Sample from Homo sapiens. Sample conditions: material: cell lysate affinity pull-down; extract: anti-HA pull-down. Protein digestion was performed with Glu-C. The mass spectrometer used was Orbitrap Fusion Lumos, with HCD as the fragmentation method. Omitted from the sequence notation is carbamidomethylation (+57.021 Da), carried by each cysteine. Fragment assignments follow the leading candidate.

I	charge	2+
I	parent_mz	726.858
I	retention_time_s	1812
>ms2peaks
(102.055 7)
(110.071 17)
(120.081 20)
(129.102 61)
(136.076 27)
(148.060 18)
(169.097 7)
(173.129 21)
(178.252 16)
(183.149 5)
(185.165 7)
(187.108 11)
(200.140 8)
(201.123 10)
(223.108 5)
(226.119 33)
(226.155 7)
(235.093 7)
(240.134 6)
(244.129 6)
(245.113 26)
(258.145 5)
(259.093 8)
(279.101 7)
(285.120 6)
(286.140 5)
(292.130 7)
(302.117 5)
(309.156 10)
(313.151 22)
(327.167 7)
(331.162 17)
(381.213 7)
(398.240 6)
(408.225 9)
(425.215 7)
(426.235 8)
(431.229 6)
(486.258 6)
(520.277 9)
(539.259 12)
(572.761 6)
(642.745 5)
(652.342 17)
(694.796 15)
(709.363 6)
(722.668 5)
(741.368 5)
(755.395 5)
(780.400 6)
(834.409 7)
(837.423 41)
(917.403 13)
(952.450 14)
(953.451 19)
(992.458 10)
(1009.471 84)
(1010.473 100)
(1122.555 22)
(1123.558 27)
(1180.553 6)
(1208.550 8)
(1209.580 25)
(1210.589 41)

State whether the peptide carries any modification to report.
No, none to report.

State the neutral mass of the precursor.
Computed: 1451.701 Da. Method: (m/z − 1.00728) × 2.

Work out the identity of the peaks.
immonium Y at 136.08, int SV-H2O at 169.10, int SL-CO at 173.13, int SV at 187.11, int SL at 201.12, b(3)-H2O at 226.12, int SLG-H2O at 240.13, b(3) at 244.13, int SLG at 258.15, int LGD at 286.14, b(4)-H2O at 313.15, b(4) at 331.16, y(3) at 425.22, b(5)-H2O at 426.24, y(4) at 539.26, y(5) at 652.34, y(6) at 780.40, y(7) at 837.42, y(8) at 952.45, y(9) at 1009.47, y(9) 13C at 1010.47, y(10) at 1122.56, y(10) 13C at 1123.56, y(11) at 1209.58

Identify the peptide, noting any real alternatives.
GSVSLGDGQLNRYS 0.99

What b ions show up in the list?
b3 and b4.

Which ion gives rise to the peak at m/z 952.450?
m/z 952.450 is y(8): the last 8 residues (DGQLNRYS), charge 1+.

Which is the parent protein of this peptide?
La-related protein 4 (LARP4, Q71RC2), residues 391 to 404.

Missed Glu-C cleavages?
Zero missed sites.